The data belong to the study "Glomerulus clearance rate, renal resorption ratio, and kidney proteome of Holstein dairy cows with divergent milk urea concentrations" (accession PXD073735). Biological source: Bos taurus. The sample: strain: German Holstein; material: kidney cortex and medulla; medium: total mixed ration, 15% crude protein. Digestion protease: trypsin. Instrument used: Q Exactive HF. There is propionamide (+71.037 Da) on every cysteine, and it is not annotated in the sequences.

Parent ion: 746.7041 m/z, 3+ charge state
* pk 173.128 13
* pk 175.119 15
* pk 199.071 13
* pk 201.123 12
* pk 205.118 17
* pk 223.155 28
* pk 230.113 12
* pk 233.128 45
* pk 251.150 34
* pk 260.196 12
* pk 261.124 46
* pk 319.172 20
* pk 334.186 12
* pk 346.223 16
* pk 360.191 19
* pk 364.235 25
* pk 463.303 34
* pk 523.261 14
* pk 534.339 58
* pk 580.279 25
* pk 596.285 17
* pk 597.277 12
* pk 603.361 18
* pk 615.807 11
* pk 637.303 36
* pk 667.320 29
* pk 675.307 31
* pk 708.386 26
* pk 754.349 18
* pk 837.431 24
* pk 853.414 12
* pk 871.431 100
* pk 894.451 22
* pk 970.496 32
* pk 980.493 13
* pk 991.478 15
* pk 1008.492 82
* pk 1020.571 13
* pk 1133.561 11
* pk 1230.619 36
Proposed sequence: HIIVACEGNPYVPVHFDASV 99%
Modified residues: only the fixed ones
Precursor error: -1.5 ppm
Explained intensity: 77%
Cleavages seen: 13 of 19
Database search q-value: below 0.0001
Precursor neutral mass: 2237.090 Da
Assigned peaks:
871.431	y8
1008.492	b9
534.339	b5
261.124	PY internal
233.128	PY-28 internal
1230.619	y11
463.303	b4
251.150	b2
970.496	y9
675.307	y6
667.320	PVHFDA internal
223.155	a2
708.386	b6
364.235	b3
837.431	b7
894.451	b8
360.191	PYV internal
596.285	PVHFD internal
205.118	y2
346.223	b3-18
991.478	b9-17
980.493	a9
334.186	PVH internal
853.414	y8-18
615.807	y11^2
1133.561	y10